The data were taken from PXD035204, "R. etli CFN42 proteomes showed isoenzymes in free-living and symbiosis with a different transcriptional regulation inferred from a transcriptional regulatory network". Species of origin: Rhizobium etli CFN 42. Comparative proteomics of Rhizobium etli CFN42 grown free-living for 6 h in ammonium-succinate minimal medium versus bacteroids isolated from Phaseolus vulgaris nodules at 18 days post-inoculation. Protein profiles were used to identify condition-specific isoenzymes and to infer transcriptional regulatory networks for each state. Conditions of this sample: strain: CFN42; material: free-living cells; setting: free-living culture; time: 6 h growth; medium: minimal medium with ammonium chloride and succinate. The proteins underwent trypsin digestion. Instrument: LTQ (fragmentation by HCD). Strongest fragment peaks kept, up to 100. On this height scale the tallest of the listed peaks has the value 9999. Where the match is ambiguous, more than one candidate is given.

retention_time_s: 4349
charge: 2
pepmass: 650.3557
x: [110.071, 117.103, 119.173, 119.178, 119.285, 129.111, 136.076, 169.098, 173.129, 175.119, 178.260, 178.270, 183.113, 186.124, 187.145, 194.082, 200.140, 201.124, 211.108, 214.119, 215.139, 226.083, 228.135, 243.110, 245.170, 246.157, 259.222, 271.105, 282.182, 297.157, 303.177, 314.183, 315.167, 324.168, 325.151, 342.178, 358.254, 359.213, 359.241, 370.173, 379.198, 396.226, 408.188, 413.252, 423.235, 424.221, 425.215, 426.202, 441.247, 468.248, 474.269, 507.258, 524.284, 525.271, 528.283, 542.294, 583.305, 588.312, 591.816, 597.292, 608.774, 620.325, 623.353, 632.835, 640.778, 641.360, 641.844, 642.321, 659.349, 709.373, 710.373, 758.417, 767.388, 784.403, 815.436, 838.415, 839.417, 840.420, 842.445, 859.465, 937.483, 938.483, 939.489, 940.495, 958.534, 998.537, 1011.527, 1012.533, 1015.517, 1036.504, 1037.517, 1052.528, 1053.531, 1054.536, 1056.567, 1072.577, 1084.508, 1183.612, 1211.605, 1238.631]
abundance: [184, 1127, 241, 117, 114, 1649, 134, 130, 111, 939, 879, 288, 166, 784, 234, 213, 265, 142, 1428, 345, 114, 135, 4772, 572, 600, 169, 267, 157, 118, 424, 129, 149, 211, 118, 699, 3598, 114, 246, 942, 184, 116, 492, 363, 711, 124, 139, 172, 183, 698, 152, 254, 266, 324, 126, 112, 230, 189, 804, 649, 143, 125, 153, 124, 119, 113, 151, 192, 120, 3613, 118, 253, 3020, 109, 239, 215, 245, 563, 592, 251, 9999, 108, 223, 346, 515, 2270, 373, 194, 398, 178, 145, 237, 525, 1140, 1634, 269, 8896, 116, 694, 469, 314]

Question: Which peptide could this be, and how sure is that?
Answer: VQNVTVANDLAR (99%)

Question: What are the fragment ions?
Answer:
mz,ion
173.129,int(VT-CO)
175.119,y1
183.113,int(VT-H2O)
186.124,int(NV-CO)
200.140,a2
201.124,int(VT)
211.108,b2-NH3
214.119,int(NV)
228.135,b2
243.110,int(QN)
246.157,y2
297.157,int(NVT-H2O)
314.183,a3
315.167,int(NVT)
324.168,b3-H2O
325.151,b3-NH3
342.178,b3
359.241,y3
413.252,a4
423.235,b4-H2O
424.221,b4-NH3
441.247,b4
474.269,y4
524.284,b5-H2O
525.271,b5-NH3
528.283,y10-NH3++
542.294,b5
588.312,y5
591.816,y11-H2O++
623.353,b6-H2O
641.360,b6
641.844,parent-NH3++
642.321,y6-NH3
659.349,y6
758.417,y7
842.445,y8-NH3
859.465,y8
958.534,y9
1072.577,y10
1183.612,y11-NH3

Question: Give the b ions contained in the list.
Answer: b2, b3, b4, b5 and b6.

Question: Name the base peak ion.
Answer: m/z 859.465 represents y8, namely the last 8 residues (TVANDLAR), charge 1+.

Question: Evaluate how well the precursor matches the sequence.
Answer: Taking 650.3544 as the calculated m/z, the error equals +2.0 ppm.